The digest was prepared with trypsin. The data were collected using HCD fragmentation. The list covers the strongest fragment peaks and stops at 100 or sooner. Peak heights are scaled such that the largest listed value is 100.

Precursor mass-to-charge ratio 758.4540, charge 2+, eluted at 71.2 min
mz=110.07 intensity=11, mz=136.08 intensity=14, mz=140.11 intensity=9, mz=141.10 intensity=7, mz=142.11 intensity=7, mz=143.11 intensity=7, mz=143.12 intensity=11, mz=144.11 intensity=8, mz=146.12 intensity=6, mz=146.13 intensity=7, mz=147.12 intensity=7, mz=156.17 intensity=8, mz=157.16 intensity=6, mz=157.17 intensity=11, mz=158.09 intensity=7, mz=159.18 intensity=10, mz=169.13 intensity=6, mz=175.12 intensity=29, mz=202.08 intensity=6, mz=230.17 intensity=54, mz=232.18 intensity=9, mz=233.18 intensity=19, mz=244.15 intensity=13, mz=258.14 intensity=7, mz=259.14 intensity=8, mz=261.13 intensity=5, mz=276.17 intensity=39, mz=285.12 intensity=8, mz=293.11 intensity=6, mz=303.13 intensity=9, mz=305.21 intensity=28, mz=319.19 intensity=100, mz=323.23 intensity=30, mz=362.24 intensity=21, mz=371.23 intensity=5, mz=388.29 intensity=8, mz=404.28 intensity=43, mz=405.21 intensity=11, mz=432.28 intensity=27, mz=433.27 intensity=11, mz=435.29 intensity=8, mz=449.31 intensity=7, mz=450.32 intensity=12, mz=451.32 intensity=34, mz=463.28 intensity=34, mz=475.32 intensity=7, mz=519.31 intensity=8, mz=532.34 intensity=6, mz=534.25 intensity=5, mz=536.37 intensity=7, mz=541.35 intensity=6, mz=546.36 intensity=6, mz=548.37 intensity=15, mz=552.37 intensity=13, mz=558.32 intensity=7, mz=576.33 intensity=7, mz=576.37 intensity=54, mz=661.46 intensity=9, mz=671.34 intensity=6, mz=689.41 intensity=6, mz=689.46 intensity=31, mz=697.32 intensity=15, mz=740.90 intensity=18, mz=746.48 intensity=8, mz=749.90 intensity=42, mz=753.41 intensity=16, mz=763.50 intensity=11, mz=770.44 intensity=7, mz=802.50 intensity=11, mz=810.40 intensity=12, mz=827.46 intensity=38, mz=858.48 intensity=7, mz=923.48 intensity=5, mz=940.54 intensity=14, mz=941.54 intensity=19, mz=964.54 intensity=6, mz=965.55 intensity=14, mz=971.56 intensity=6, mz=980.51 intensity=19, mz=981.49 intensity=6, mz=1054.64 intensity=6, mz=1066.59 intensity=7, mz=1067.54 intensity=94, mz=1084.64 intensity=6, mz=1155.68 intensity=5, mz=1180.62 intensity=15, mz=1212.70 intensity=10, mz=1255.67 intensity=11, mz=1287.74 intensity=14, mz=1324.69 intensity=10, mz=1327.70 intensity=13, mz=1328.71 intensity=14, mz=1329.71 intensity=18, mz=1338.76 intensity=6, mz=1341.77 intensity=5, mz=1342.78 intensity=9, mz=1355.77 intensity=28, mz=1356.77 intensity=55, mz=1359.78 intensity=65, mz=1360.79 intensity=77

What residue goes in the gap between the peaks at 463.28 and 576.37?
The gap is 113.09, which matches leucine or isoleucine (L/I), residue mass 113.08.

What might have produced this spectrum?
1) [+304.2071]-GTLIGW[+31.9898]TK[+304.2071], probability 90%

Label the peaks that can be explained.
305.21 = whole tag | 362.24 = b1 | 435.29 = a2 | 451.32 = y1 | 463.28 = b2 | 548.37 = a3 | 552.37 = y2 | 576.37 = b3 | 746.48 = b5 | 753.41 = y3-NH3 | 770.44 = y3 | 827.46 = y4 | 940.54 = y5 | 964.54 = b6

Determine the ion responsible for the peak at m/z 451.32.
m/z 451.32 is assigned as y1, that is, the last residue (K), charge 1+.